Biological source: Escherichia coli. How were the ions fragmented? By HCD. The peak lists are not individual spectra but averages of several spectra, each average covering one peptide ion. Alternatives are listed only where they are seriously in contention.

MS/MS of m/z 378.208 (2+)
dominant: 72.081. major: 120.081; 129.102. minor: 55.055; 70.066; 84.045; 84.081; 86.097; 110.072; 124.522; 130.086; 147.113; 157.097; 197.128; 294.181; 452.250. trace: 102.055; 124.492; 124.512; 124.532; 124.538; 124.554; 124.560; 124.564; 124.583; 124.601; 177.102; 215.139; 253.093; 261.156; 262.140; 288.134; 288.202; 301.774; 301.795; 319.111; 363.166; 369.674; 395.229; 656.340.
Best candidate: VGFGTFK - 0.99
Formula: C37H54N8O9 | Explained intensity: 65% | Cleavages seen: 6 of 6 | Source protein: DNA-binding protein HU-alpha (hupA, P0ACF0) | Protein's organism: Escherichia coli
Peak labels: {"72.081": "immonium V", "84.081": "immonium K-NH3", "120.081": "immonium F", "129.102": "a2", "130.086": "y1-NH3", "147.113": "y1", "157.097": "b2", "294.181": "y2", "363.166": "int GFGT", "395.229": "y3", "452.250": "y4", "656.340": "y6"}